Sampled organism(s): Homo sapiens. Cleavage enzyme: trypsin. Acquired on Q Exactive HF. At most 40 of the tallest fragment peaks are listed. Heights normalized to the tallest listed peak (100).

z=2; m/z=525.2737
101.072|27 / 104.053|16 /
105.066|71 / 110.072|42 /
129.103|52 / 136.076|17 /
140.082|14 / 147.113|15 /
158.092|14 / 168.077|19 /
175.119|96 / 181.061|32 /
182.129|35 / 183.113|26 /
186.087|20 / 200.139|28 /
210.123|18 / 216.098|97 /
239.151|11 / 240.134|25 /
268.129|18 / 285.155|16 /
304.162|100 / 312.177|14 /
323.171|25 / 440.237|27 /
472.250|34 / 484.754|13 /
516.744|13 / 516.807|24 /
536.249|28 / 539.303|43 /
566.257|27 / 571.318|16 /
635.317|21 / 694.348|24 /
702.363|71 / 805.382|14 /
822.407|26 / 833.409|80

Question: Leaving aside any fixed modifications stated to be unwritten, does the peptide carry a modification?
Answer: Modifications to report: none.

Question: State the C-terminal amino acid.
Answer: Arginine, written R.

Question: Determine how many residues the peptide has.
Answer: Number of residues: 8.

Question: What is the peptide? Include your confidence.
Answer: QVQKFDER [confident]

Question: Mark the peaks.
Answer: 101.072 a1; 158.092 y1-NH3; 175.119 y1; 200.139 a2; 210.123 b2-H2O; 304.162 y2; 566.257 y4; 694.348 y5; 805.382 y6-NH3; 822.407 y6
Likely interfering peptide: SQMYVQHR (2+), giving 216.098 b2; 312.177 y2; 440.237 y3; 539.303 y4; 702.363 y5; 833.409 y6